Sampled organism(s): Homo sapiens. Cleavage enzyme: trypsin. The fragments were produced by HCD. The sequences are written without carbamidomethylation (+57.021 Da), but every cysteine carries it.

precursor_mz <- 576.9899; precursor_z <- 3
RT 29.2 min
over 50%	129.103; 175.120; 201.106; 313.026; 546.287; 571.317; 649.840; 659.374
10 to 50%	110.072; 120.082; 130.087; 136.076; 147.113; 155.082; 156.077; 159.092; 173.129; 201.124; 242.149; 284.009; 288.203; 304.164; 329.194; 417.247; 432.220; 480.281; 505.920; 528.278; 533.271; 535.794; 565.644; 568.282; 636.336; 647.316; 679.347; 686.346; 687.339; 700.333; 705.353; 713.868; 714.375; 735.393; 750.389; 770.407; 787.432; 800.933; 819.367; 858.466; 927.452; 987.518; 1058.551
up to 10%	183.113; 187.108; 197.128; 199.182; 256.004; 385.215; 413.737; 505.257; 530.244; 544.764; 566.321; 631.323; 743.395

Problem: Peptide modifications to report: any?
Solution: None.

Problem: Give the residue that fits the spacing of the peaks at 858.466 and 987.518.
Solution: A gap of 129.052 fits glutamate (E), residue mass 129.043.

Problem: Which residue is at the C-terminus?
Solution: R (arginine).

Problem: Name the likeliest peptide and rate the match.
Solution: KAETKLAEAQIEELR
Reliability: confident

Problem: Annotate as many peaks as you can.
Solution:
m/z 175.120: y1
m/z 183.113: b2-NH3
m/z 288.203: y2
m/z 385.215: y6-H2O^2
m/z 417.247: y3
m/z 528.278: y4-H2O
m/z 535.794: b10^2
m/z 546.287: y4
m/z 571.317: parent-NH3^3
m/z 659.374: y5
m/z 770.407: y6-NH3
m/z 787.432: y6
m/z 800.933: y14^2
m/z 858.466: y7
m/z 987.518: y8
m/z 1058.551: y9

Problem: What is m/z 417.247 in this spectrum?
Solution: m/z 417.247 is assigned as y3, that is, the last 3 residues (ELR), charge 1+.

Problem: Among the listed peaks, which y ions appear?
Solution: y1, y2, y3, y4, y5, y6, y7, y8, y9 and y14.